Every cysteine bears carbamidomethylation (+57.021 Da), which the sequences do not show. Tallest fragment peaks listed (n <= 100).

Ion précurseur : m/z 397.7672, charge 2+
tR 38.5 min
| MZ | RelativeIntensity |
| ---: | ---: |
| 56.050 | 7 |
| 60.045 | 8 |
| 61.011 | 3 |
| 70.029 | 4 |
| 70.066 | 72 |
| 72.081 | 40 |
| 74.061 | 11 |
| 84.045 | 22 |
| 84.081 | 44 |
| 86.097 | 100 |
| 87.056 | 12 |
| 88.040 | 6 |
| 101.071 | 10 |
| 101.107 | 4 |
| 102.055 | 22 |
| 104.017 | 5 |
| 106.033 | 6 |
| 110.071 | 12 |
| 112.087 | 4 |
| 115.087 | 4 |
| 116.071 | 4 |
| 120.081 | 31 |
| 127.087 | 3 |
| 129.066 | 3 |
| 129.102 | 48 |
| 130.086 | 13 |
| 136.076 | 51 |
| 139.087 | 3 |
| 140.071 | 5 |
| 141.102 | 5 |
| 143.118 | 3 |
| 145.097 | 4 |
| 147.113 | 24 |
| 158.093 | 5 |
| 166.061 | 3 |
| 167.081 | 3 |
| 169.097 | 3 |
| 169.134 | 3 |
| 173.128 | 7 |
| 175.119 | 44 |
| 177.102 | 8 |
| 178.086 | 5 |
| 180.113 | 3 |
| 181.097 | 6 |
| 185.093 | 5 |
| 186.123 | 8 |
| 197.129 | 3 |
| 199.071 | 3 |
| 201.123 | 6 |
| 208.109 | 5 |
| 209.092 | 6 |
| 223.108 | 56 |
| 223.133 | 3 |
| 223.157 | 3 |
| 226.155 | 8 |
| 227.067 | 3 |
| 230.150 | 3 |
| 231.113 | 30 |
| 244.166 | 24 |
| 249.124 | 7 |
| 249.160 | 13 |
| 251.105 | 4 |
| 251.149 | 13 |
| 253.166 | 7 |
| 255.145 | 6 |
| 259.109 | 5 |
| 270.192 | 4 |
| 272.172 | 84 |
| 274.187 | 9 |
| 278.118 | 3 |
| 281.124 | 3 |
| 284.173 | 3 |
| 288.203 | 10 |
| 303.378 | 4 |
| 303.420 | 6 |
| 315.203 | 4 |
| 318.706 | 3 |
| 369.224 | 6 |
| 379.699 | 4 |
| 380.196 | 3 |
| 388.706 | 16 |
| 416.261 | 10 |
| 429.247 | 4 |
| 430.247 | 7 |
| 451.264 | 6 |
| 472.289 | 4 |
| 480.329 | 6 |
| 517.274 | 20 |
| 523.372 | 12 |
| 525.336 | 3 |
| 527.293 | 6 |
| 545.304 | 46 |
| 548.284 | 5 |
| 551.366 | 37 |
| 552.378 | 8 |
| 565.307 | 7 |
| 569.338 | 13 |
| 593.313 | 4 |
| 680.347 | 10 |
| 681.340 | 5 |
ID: LRPIAPK [70%]
Neutral mass: 793.520 Da
Annotation: 70.066 [P immonium], 84.081 [K-NH3 immonium], 86.097 [L/I immonium], 101.107 [K immonium], 112.087 [R-NH3 immonium], 129.102 [y1-H2O], 130.086 [y1-NH3], 147.113 [y1], 226.155 [y2-H2O], 244.166 [y2], 253.166 [b2-NH3], 270.192 [b2], 315.203 [y3], 480.329 [b4], 523.372 [a5], 525.336 [y5], 551.366 [b5]

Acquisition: Sample organism: Homo sapiens. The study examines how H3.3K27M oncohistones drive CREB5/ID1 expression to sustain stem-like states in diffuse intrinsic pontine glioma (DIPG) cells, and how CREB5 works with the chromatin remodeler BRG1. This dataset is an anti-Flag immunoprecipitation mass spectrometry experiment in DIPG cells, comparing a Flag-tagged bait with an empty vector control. The sample: material: cells; extract: anti-Flag immunoprecipitation. The protease here was trypsin. Data were collected with HCD fragmentation on Q Exactive HF.